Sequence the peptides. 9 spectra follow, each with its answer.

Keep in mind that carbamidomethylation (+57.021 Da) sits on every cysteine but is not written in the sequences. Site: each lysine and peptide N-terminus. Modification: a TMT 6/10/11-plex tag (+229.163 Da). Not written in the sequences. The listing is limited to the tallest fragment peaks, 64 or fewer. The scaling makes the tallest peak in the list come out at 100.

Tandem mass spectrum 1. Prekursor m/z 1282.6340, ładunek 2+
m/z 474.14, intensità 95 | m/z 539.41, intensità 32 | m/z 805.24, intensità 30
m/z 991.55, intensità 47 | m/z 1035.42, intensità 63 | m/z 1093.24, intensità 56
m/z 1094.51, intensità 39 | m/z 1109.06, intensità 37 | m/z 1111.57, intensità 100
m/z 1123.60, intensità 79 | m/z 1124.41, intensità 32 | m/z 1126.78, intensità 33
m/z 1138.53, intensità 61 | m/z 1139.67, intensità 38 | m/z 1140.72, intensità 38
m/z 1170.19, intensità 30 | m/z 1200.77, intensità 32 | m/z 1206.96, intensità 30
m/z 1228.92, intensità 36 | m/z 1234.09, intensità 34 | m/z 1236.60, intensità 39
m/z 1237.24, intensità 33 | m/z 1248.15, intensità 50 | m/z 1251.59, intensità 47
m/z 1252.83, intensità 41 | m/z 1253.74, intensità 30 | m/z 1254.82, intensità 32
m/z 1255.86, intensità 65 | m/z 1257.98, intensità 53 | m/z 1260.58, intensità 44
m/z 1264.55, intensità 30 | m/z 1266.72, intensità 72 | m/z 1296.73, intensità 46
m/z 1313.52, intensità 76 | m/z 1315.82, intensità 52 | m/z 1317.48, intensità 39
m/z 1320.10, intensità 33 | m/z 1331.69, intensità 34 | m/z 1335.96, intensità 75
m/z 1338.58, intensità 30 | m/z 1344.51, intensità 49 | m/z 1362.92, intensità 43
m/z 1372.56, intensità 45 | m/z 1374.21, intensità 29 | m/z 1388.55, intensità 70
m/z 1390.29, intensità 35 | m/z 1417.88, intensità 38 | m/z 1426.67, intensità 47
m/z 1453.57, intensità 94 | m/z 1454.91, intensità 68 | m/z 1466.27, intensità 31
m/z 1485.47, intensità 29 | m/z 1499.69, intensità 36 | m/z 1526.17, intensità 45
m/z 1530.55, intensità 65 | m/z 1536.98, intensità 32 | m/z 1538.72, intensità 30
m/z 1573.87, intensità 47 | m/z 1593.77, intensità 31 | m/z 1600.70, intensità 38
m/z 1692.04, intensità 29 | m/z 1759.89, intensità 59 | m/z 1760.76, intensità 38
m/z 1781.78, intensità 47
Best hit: EDPAYWFLSDENSLEYK, very high
Mods: only the fixed ones
Identified fragments: 539.41: y_2+, 1111.57: y_7+, 1313.52: y_9+, 1426.67: y_10+, 1573.87: y_11+, 1759.89: y_12+, 474.14: b_2+, 805.24: b_5+, 991.55: b_6+, 1138.53: b_7+, 1251.59: b_8+, 1338.58: b_9+, 1453.57: b_10+, 1139.67: b_7+ M+1, 1760.76: y_12+ M+1

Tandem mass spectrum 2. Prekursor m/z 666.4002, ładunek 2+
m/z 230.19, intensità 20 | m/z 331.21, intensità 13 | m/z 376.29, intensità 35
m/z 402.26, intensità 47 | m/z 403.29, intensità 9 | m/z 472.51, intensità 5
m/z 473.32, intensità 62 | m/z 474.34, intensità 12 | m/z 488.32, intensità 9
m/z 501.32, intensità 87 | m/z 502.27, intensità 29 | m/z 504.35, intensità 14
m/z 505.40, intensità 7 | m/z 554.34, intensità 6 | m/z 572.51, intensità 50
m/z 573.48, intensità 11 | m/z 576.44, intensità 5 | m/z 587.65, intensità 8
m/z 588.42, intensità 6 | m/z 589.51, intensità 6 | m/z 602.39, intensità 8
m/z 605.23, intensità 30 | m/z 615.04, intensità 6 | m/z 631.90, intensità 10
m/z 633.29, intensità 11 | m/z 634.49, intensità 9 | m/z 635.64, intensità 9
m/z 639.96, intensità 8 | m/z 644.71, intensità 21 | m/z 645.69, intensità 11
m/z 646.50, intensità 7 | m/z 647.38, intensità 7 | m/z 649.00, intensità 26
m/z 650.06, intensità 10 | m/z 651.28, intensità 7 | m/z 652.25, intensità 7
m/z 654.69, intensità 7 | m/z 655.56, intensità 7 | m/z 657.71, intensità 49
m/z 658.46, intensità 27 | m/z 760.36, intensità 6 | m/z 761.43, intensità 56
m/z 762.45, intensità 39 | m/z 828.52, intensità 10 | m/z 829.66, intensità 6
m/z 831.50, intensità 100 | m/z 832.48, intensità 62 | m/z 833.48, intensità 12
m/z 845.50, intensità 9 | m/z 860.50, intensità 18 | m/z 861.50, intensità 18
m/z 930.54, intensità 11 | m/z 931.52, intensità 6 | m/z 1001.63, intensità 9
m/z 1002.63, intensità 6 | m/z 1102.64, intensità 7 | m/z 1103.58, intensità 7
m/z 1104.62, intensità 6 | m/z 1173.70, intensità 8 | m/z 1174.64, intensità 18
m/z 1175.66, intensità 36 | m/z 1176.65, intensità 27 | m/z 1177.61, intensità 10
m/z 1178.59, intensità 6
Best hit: TAVPTEQK, very high
Mods: only the fixed ones
Identified fragments: 376.29: y_1+, 504.35: y_2+, 633.29: y_3+, 831.50: y_5+, 930.54: y_6+, 1001.63: y_7+, 331.21: b_1+, 402.26: b_2+, 501.32: b_3+, 828.52: b_6+, 473.32: a_3+, 657.71: p-H2O++, 403.29: b_2+ M+1, 502.27: b_3+ M+1, 829.66: b_6+ M+1, 832.48: y_5+ M+1, 931.52: y_6+ M+1, 1002.63: y_7+ M+1

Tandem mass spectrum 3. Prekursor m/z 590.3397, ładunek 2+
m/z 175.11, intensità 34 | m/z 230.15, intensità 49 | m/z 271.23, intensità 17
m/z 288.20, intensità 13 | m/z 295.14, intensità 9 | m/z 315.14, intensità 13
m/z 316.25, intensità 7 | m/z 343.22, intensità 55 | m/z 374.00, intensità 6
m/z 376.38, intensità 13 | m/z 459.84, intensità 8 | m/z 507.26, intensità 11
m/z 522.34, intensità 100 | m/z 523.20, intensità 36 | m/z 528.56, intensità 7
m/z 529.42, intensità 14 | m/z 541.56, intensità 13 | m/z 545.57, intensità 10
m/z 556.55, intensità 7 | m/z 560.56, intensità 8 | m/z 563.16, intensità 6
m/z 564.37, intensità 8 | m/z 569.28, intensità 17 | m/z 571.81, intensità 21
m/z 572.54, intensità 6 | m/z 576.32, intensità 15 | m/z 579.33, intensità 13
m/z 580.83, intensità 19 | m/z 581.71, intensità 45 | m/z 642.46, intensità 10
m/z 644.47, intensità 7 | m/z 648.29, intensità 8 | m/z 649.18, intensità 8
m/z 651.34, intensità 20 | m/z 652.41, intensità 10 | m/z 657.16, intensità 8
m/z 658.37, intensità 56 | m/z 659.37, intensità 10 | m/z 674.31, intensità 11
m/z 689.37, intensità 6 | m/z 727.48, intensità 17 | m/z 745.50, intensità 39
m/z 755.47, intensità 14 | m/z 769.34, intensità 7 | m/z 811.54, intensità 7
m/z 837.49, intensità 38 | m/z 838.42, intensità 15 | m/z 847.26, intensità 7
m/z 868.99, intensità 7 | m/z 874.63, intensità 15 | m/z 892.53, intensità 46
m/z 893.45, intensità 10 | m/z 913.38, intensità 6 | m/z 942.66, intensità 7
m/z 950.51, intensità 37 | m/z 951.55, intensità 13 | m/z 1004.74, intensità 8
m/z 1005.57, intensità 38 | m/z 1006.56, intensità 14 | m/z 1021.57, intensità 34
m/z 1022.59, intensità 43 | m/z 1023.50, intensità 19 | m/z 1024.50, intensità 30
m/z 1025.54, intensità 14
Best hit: LWESFIR, very high
Mods: only the fixed ones
Identified fragments: 175.11: y_1+, 288.20: y_2+, 522.34: y_4+, 651.34: y_5+, 837.49: y_6+, 343.22: b_1+, 529.42: b_2+, 658.37: b_3+, 745.50: b_4+, 892.53: b_5+, 1005.57: b_6+, 271.23: y_2-NH3+, 727.48: b_4-H2O+, 315.14: a_1+, 581.71: p-H2O++, 523.20: y_4+ M+1, 652.41: y_5+ M+1, 659.37: b_3+ M+1, 838.42: y_6+ M+1, 893.45: b_5+ M+1, 1006.56: b_6+ M+1

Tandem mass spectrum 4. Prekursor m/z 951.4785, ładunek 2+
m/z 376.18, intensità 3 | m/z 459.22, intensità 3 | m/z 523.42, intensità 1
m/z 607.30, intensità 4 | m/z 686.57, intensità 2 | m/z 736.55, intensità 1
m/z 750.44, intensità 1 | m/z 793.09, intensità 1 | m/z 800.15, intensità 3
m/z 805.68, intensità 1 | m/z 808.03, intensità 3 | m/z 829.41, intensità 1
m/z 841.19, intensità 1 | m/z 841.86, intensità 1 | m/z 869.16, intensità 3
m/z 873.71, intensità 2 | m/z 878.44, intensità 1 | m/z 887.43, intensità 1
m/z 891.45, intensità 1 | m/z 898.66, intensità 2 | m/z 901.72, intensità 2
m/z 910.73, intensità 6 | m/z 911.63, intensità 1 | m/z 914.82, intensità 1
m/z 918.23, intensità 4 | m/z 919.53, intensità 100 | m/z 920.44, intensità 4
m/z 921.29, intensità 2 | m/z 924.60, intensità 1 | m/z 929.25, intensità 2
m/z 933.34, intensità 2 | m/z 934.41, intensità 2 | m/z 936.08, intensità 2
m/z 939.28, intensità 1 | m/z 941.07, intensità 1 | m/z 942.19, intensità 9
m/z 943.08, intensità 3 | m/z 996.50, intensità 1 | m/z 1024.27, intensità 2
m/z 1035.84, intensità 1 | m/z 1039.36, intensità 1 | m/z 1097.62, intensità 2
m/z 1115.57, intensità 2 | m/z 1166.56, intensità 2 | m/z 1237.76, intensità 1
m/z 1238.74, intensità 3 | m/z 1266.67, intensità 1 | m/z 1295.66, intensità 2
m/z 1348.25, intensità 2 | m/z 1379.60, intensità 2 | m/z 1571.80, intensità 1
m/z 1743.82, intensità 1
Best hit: TFEECQQNLM[Oxidation]K, high
Mods: oxidation on M10
Identified fragments: 376.18: y_1+, 750.44: y_4+, 1166.56: y_7+, 607.30: b_3+, 1379.60: b_9+, 942.19: p-H2O++

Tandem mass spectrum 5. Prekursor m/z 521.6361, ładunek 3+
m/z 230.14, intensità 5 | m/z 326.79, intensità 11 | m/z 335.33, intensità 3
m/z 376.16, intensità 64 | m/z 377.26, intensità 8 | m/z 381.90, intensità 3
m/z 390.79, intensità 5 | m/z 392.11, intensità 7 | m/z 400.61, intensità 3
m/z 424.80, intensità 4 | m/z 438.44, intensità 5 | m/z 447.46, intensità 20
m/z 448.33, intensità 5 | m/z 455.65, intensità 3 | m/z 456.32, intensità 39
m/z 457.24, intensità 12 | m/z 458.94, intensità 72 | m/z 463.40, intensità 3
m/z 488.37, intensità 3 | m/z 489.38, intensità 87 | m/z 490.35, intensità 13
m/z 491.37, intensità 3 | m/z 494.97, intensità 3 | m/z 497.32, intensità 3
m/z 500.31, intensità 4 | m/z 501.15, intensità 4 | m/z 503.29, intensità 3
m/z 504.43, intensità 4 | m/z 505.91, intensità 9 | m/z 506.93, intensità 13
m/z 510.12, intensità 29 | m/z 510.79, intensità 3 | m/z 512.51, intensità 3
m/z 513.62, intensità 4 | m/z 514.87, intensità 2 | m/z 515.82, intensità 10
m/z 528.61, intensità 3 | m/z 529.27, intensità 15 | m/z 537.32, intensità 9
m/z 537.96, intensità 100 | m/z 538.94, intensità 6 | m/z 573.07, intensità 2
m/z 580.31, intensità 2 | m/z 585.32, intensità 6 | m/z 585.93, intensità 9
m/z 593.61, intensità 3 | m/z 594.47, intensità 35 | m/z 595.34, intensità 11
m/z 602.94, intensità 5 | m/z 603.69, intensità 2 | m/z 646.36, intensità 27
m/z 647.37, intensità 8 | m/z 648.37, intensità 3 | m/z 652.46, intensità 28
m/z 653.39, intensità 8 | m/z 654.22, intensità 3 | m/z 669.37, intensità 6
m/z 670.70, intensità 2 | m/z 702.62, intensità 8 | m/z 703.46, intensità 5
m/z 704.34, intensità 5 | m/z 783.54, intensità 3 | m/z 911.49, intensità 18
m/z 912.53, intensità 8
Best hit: LNPDNQYLK, very high
Mods: only the fixed ones
Identified fragments: 376.16: y_1+, 489.38: y_2+, 652.46: y_3+, 390.79: y_4++, 669.37: b_4+, 783.54: b_5+, 911.49: b_6+, 456.32: b_6++, 537.96: b_7++, 594.47: b_8++, 537.32: b_3-NH3+, 515.82: p-H2O+++, 377.26: y_1+ M+1, 490.35: y_2+ M+1, 653.39: y_3+ M+1, 912.53: b_6+ M+1

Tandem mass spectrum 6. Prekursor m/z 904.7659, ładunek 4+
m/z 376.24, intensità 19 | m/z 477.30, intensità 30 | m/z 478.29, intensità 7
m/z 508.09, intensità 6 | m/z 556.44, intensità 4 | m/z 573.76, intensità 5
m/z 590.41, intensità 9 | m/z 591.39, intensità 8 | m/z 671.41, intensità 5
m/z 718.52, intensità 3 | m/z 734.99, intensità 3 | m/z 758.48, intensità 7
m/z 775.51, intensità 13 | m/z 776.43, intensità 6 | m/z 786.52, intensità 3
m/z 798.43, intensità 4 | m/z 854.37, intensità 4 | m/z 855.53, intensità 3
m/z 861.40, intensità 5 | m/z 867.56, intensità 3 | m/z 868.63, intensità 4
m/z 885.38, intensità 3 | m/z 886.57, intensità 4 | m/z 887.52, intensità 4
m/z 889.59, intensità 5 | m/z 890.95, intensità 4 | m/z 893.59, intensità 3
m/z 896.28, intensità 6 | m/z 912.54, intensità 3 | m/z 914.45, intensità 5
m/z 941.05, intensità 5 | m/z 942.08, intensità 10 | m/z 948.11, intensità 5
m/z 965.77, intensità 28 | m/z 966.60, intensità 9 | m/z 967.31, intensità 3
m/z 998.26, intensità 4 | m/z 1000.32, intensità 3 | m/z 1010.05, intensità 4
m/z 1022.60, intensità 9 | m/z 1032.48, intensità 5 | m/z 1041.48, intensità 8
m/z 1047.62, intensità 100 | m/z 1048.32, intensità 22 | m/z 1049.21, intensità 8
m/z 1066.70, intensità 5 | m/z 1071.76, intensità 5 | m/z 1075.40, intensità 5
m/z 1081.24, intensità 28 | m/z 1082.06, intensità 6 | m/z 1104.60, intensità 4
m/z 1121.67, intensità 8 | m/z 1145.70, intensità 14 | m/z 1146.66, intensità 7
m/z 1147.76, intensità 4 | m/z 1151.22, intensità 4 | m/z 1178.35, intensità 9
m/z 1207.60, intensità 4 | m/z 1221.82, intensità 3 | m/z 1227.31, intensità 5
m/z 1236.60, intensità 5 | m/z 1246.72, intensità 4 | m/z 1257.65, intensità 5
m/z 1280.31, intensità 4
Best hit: NLVELSFLPGDTGKPDVLSASLEGQLTK, very high
Mods: only the fixed ones
Identified fragments: 376.24: y_1+, 477.30: y_2+, 590.41: y_3+, 718.52: y_4+, 775.51: y_5+, 1104.60: y_8+, 1022.60: y_15++, 556.44: b_3+, 798.43: b_5+, 1145.70: b_8+, 965.77: b_14++, 1071.76: b_16++, 886.57: y_6-H2O+, 867.56: b_6-H2O+, 1048.32: y_26-H2O+++ or y_26-NH3+++, 478.29: y_2+ M+1, 776.43: y_5+ M+1, 1146.66: b_8+ M+1

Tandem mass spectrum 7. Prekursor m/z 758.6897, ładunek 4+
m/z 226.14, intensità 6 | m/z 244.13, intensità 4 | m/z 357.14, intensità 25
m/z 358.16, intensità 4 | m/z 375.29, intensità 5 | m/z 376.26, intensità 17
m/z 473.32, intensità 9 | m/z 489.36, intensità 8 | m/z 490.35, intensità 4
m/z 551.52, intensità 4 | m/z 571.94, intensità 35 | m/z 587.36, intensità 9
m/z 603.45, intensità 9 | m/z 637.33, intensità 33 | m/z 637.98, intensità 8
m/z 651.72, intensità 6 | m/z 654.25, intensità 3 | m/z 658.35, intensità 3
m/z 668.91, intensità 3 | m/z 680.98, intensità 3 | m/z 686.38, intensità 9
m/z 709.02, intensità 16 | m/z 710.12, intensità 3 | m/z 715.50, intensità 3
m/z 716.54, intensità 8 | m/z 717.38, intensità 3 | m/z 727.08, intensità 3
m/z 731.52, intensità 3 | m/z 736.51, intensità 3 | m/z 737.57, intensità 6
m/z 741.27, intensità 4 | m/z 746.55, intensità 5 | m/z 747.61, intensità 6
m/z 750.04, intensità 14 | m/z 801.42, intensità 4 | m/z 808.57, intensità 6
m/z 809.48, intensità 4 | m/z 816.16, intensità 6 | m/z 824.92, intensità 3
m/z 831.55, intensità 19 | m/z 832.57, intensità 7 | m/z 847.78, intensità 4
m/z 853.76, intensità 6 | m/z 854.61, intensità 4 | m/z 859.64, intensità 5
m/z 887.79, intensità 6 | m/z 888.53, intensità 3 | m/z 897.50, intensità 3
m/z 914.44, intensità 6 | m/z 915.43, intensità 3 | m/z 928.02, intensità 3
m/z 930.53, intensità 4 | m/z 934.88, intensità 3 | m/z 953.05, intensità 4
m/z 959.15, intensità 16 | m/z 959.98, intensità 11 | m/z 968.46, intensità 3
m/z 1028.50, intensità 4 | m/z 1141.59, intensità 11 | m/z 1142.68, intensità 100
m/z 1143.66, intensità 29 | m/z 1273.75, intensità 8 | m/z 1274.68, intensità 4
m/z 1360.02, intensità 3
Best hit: LEDELKDDAQSVETLGKPK, high
Mods: only the fixed ones
Identified fragments: 376.26: y_1+, 473.32: y_2+, 887.79: y_4+, 551.52: y_6++, 587.36: b_3+, 716.54: b_4+, 571.94: y_12-H2O+++, 709.02: y_9++ or b_8++, 717.38: b_4+ M+1

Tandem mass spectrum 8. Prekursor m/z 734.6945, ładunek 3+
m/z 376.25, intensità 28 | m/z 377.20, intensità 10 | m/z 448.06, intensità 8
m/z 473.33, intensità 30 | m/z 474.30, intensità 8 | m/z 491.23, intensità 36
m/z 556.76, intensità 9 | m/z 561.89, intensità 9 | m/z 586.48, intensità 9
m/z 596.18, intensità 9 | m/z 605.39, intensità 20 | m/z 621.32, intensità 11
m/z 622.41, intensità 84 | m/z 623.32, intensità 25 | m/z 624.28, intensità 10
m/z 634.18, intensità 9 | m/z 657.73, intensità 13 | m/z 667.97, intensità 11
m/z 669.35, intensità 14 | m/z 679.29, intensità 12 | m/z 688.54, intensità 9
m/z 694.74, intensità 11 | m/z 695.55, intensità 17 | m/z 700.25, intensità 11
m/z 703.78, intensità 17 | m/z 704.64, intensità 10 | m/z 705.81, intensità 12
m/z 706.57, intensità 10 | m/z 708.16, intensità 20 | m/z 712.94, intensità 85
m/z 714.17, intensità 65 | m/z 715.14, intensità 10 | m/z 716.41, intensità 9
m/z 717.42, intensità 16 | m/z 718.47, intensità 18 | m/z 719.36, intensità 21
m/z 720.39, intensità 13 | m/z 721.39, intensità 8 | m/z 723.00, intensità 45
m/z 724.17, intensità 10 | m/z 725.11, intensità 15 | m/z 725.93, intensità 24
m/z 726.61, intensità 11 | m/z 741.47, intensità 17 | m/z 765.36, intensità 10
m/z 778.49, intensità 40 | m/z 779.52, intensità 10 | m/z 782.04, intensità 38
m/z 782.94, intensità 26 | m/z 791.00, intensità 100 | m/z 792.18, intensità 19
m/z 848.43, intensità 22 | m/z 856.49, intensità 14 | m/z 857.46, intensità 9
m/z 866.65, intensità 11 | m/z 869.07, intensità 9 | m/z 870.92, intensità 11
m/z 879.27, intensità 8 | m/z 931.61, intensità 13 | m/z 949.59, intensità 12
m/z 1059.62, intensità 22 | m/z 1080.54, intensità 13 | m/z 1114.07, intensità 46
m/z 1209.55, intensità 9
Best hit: SDSSLETMENTGVMDK, very high
Mods: only the fixed ones
Identified fragments: 376.25: y_1+, 622.41: y_3+, 721.39: y_4+, 778.49: y_5+, 561.89: y_8++, 719.36: b_5+, 848.43: b_6+, 949.59: b_7+, 1080.54: b_8+, 1209.55: b_9+, 712.94: b_11++, 741.47: b_12++, 791.00: b_13++, 856.49: b_14++, 473.33: y_2-H2O+, 782.04: b_13-H2O++, 491.23: y_2+ or a_3+, 605.39: b_9++ or y_3-NH3+, 623.32: y_3+ M+1, 779.52: y_5+ M+1

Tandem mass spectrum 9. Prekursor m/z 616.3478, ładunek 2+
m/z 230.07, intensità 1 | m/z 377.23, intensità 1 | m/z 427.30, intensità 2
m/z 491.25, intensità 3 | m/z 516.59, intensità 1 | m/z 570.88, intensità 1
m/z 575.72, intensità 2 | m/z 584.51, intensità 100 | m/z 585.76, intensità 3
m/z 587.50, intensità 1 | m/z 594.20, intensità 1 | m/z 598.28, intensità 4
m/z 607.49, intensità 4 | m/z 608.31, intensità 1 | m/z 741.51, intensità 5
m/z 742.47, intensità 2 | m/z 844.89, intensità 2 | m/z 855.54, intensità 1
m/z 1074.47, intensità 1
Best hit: M[Oxidation]NPGPGGK, high
Mods: oxidation on M1
Identified fragments: 741.51: y_6+, 377.23: b_1+, 491.25: b_2+, 742.47: b_5+, 607.49: p-H2O++

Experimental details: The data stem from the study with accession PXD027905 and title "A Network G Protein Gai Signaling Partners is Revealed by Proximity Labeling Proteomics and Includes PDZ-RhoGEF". Species of origin: Homo sapiens. The proteins had been digested by trypsin. Acquisition: CID on Orbitrap Fusion. Fragment masses are of low resolution, good to about 0.5 m/z.